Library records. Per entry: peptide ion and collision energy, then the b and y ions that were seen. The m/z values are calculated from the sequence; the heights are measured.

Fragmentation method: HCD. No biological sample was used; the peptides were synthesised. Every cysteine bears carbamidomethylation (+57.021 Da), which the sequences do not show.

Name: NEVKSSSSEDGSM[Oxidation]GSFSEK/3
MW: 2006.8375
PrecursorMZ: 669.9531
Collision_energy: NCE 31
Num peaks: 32
147.113 14 y1
244.093 61 b2
276.155 10 y2
343.161 27 b3
363.187 30 y3
401.176 15 y7++
444.692 13 y8++
471.256 3 b4
473.203 6 y9++
510.256 19 y4
530.716 6 y10++
532.231 4 b10++
558.288 7 b5
560.741 4 b11++
597.288 16 y5
604.257 3 b12++
645.320 4 b6
654.309 100 y6
732.352 6 b7
801.345 48 y7
819.384 8 b8
833.349 9 y16++
882.883 15 y17++
888.377 16 y8
945.398 26 y9
947.405 6 y18++
948.427 9 b9
1060.425 24 y10
1063.454 11 b10
1120.475 4 b11
1189.468 8 y11
1276.500 2 y12

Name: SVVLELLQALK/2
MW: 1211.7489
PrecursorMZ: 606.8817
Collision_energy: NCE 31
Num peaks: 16
147.113 16 y1
187.108 100 b2
260.197 7 y2
286.176 58 b3
331.234 18 y3
399.260 8 b4
459.293 22 y4
464.297 3 y8++
528.303 7 b5
572.377 31 y5
641.387 5 b6
685.461 48 y6
814.503 98 y7
927.587 96 y8
953.567 1 b9
1026.656 76 y9

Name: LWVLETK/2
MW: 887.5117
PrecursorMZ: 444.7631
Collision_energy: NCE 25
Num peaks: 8
248.160 11 y2
300.171 42 b2
377.203 4 y3
388.221 4 y6++
399.239 5 b3
490.287 19 y4
589.356 100 y5
775.435 30 y6

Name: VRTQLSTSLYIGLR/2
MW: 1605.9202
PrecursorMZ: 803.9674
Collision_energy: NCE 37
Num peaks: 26
175.119 100 y1
256.177 21 b2
288.203 8 y2
345.224 21 y3
357.224 21 b3
458.309 12 y4
485.283 4 b4
505.287 4 y9++
598.367 8 b5
621.372 21 y5
685.399 4 b6
734.456 12 y6
754.433 8 y13++
786.447 12 b7
821.488 21 y7
873.479 21 b8
922.536 29 y8
986.563 54 b9
1009.568 79 y9
1122.652 71 y10
1149.626 50 b10
1250.710 25 y11
1262.710 17 b11
1319.732 25 b12
1351.758 58 y12
1432.816 8 b13

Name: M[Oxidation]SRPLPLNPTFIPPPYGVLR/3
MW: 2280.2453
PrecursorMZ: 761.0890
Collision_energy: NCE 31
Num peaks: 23
175.119 4 y1
349.686 3 b6++
352.708 5 y6++
401.235 21 y7++
406.228 2 b7++
444.293 2 y4
449.761 23 y8++
463.250 9 b8++
511.776 2 b9++
562.300 5 b10++
601.313 10 b5
635.834 2 b11++
704.409 8 y6
801.462 12 y7
811.449 12 b7
898.515 100 y8
925.492 36 b8
1011.599 9 y9
1123.593 3 b10
1158.667 6 y10
1270.661 7 b11
1356.767 5 y12
1383.745 4 b12

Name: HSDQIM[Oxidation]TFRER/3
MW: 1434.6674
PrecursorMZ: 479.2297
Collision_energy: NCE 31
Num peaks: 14
175.119 28 y1
225.098 36 b2
304.162 13 y2
340.125 8 b3
354.693 5 y5++
468.184 28 b4
484.753 3 y7++
548.782 26 y8++
566.764 3 b9++
581.268 15 b5
606.296 28 y9++
631.285 5 b10++
649.812 100 y10++
708.379 5 y5

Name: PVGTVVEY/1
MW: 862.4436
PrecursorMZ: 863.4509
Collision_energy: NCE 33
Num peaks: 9
182.081 2 y1
197.128 45 b2
254.150 52 b3
311.124 4 y2
355.198 100 b4
410.192 4 y3
454.266 73 b5
553.334 26 b6
682.377 9 b7

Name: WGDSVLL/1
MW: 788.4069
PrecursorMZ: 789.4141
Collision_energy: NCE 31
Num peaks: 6
244.108 25 b2
245.186 23 y2
359.135 100 b3
446.167 60 b4
545.235 52 b5
658.320 24 b6

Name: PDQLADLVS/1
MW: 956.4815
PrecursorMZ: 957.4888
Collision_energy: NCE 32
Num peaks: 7
213.087 15 b2
341.146 100 b3
454.230 36 b4
525.267 32 b5
640.294 73 b6
753.378 25 b7
852.446 7 b8

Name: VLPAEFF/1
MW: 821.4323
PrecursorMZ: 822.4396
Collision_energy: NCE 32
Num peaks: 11
166.086 24 y1
213.160 12 b2
310.213 8 b3
313.155 22 y2
381.250 4 b4
442.197 9 y3
510.292 7 b5
513.234 3 y4
610.287 100 y5
657.361 3 b6
723.371 6 y6

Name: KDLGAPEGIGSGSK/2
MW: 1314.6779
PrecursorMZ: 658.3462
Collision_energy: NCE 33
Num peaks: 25
147.113 5 y1
234.145 5 y2
244.129 21 b2
291.166 6 y3
357.213 11 b3
378.198 8 y4
414.235 4 b4
416.214 5 y9++
435.220 26 y5
485.272 29 b5
548.304 5 y6
605.325 20 y7
711.367 3 b7
734.368 4 y8
768.389 3 b8
831.421 100 y9
881.473 4 b9
902.458 13 y10
938.494 1 b10
959.479 33 y11
1025.526 1 b11
1072.563 22 y12
1082.548 2 b12
1169.580 4 b13
1187.590 22 y13